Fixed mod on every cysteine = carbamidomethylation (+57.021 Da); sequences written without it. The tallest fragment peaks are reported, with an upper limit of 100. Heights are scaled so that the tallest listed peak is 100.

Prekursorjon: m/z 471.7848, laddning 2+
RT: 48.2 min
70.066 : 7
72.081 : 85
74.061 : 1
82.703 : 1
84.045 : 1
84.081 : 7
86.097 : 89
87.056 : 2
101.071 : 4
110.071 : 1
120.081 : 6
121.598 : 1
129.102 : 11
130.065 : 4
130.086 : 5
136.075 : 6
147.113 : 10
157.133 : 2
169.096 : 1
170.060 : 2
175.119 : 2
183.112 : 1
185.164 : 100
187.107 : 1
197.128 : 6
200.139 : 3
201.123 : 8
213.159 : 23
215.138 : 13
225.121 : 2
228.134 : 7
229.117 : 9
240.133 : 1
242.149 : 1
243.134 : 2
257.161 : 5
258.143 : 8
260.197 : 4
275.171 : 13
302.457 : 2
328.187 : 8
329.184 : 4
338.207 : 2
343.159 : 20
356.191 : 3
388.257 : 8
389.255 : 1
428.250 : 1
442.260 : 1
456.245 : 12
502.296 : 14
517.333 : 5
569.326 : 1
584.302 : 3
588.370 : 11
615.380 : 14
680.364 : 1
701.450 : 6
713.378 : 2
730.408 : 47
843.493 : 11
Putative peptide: VLDINLQK (confident)
PTMs: none | Molecular formula: C42H75N11O13 | Monoisotopic mass: 941.5546 Da | Error: +0.5 ppm | Explained intensity: 84% | Backbone bonds with an ion: 7 of 7 | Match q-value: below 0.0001 | Residues the ladder does not order: none
Matched peaks: imm. V (72.081), imm. Q-NH3 (84.045), imm. K-NH3 (84.081), imm. L/I (86.097), imm. N (87.056), imm. Q (101.071), y1-H2O (129.102), y1-NH3 (130.086), y1 (147.113), a2 (185.164), IN-CO internal (200.139), LD-CO internal (201.123), b2 (213.159), IN internal (228.134), LD internal (229.117), LQ internal (242.149), y2-H2O (257.161), y2-NH3 (258.143), y2 (275.171), b3 (328.187), DIN internal (343.159), NLQ internal (356.191), y3 (388.257), LDIN internal (456.245), y4 (502.296), y5 (615.380), y6-NH3 (713.378), y6 (730.408), y7 (843.493)

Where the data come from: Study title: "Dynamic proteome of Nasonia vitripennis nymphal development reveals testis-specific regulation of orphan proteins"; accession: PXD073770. Taxonomy: Nasonia vitripennis. The protease here was trypsin. The measurements were made on Q Exactive HF.